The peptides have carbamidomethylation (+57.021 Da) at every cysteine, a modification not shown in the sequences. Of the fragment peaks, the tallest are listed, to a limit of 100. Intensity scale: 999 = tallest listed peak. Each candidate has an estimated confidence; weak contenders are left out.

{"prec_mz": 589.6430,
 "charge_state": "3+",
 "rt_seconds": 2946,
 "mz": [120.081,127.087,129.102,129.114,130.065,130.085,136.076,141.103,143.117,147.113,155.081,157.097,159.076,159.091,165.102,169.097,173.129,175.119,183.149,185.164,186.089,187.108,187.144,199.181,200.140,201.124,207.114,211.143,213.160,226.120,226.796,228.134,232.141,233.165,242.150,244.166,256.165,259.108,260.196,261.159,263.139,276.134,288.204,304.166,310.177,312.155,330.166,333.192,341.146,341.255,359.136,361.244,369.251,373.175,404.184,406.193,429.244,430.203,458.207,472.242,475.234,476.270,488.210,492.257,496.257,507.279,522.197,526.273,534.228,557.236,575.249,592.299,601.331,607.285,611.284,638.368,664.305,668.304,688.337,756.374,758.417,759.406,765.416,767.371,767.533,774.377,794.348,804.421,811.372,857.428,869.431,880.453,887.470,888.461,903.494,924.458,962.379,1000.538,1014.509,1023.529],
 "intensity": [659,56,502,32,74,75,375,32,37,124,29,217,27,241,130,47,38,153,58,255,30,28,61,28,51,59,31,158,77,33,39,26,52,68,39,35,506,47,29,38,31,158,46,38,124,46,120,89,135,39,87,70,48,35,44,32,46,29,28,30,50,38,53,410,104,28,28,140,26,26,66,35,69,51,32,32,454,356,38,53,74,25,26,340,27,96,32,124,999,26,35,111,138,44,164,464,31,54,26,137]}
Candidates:
#1 AKPAGDFSLLVGDWYK (secure)
Modified residues: none
Elemental formula: C84H123N19O23
Precursor mass error: +1.8 ppm
Share of listed intensity explained: 38%
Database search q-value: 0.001
Taxon: Olea europaea
Labelled peaks: y1 +K 147.113, y2 +Y 310.177, y3 +W 496.257, y4 +D 611.284, y5 +G 668.304, y6 +V 767.371, y7 +L 880.453, b2 +AK 200.140, b8 774.377, b9 +L 887.470, b10 +L 1000.538, y1-18 129.102, y1-17 130.085, b8-18 756.374, b10-17^2 492.257, internal-PAG 226.120, internal-PAGD 341.146, internal-GDW 359.136, internal-GDWY 522.197, internal-PAGDFS 575.249, F immonium 120.081, Y immonium 136.076, W immonium 159.091

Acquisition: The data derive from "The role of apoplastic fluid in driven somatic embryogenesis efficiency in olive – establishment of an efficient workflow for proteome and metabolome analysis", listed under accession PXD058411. Sample organism: Olea europaea subsp. europaea. The study develops a workflow to analyse proteins and metabolites secreted by olive embryogenic cultures into their liquid conditioned medium, to explore factors affecting somatic embryogenesis competence. Secreted proteins were concentrated by lyophilization, precipitated, and identified by LC-MS/MS, while metabolites were profiled by NMR against fresh control medium. The sample: strain: cultivar Galega vulgar, embryogenic line; material: conditioned culture medium (secretome). Digestion was done with trypsin. MS used: Orbitrap Exploris 240.